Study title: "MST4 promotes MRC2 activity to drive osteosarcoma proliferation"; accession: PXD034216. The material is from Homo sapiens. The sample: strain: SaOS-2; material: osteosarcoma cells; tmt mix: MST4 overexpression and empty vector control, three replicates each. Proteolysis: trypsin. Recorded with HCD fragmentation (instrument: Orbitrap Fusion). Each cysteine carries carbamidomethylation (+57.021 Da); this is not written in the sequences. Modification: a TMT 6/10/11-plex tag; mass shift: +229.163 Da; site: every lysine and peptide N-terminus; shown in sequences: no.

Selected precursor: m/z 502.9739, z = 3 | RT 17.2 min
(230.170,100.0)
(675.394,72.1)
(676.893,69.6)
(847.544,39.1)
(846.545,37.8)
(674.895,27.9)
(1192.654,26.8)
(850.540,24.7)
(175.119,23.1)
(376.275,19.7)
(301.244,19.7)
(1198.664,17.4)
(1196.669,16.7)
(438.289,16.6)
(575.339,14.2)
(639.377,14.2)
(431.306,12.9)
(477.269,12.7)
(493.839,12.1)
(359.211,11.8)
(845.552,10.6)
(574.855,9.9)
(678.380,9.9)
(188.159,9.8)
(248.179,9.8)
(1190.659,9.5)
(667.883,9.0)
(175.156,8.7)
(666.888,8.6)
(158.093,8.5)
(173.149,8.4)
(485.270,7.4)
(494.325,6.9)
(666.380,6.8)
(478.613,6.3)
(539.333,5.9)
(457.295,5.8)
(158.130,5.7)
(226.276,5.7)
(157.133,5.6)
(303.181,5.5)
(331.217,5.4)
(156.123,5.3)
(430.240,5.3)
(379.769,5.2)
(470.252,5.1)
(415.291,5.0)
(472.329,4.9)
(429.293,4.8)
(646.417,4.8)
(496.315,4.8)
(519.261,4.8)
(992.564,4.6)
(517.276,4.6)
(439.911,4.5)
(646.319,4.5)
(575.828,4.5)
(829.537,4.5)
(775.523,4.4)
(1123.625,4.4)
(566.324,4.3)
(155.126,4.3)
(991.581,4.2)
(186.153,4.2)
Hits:
#1 EASEQKK [strong, 90%]
Modified residues: only the fixed ones; Elemental formula: C57[13C]12H118N13[15N]3O20; Error: -1.5 ppm; Bond coverage: 5 of 6; Protein's organism: Homo sapiens; Measured neutral mass: 1505.900 Da; Residues whose order the peaks leave open: Q5-K6
Peak labels: {"376.275": "y1", "431.306": "y3²⁺", "539.333": "y5²⁺", "574.855": "y6²⁺", "359.211": "b1", "517.276": "b3", "646.319": "b4", "566.324": "b6²⁺", "331.217": "a1", "230.170": "whole tag"}